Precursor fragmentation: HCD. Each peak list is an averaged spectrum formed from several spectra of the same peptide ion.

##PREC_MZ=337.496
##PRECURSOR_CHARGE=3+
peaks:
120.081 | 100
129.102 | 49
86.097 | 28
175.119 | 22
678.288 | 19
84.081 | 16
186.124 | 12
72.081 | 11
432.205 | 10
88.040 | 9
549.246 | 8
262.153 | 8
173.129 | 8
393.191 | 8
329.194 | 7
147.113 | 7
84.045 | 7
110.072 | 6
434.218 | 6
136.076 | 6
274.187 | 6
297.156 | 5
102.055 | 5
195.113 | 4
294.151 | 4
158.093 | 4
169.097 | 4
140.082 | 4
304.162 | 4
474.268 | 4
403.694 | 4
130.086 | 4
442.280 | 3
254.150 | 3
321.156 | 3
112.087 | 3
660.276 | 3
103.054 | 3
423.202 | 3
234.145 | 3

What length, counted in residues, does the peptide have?
It contains 8 residues.

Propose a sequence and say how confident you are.
FGKEDC(+57.02)VR
Posterior probability: 99%

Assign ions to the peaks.
y1 at 175.12 | y2 at 274.19 | y3 at 434.22 | y4 at 549.25 | y5 at 678.29 | y6^2 at 403.69 | y7^2 at 432.21 | y1-17 at 158.09 | y5-18 at 660.28 | y7-18^2 at 423.20 | internal-GK at 186.12 | imm(V) at 72.08 | imm(E-18) at 84.05 | imm(K-17) at 84.08 | imm(D) at 88.04 | imm(E) at 102.06 | imm(R-17) at 112.09 | imm(F) at 120.08

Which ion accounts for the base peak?
The annotation at m/z 120.081 is imm(F), which stands for the immonium ion of phenylalanine.

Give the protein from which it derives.
Protein PhoH (phoH, P0A9K1), residues 335 to 342.

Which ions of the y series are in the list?
y1, y2, y3, y4, y5, y6 and y7.

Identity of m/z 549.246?
The peak at m/z 549.246 is assigned to y4, which represents the last 4 residues (DCVR), charge 1+.